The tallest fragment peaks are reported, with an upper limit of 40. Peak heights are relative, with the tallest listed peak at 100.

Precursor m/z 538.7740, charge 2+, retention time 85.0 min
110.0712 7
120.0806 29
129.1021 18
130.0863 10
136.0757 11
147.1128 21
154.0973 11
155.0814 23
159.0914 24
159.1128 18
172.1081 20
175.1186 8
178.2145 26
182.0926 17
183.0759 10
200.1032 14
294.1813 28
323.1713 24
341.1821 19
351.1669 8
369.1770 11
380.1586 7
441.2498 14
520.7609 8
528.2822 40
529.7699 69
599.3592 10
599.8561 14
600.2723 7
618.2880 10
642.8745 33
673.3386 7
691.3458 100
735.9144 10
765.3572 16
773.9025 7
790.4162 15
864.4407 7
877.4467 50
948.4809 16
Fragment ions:
147.1128: y1
294.1813: y2
441.2498: y3
528.2822: y4
691.3458: y5
790.4162: y6
877.4467: y7
948.4809: y8
200.1032: b2
129.1021: y1-H2O
130.0863: y1-NH3
673.3386: y5-H2O
182.0926: b2-H2O
183.0759: b2-NH3
369.1770: b4-NH3
618.2880: b6-H2O
765.3572: b7-H2O
172.1081: a2
529.7699: parent-H2O++
120.0806: F immonium
136.0757: Y immonium
Candidate: QASVYSFFK
Reliability: confident, 99%
Lower-ranked matches: none
Monoisotopic mass: 1075.5338 Da
Error: -0.4 ppm
Explained intensity: 66%
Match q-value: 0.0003
Measured neutral mass: 1075.533 Da

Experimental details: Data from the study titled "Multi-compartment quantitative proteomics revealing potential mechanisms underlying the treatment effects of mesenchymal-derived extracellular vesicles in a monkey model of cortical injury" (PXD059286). The biological source of the sample is Macaca mulatta. Aged female rhesus monkeys received a cortical injury to the hand area of primary motor cortex and were given intravenous vehicle (PBS) or mesenchymal stromal cell-derived extracellular vesicles; brain tissue, CSF and plasma proteomes were profiled over time. These runs are depleted plasma collected 14 days after injury, before the second infusion, from six monkeys. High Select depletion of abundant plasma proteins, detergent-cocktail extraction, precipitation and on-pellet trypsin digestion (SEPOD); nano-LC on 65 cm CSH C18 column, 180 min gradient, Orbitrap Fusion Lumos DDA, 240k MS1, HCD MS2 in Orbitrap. Conditions of this sample: material: depleted plasma; health: cortical injury of primary motor cortex; time: 14 days after injury (before second infusion). Proteins were proteolysed with trypsin. Spectra were recorded on Orbitrap Fusion Lumos using HCD fragmentation.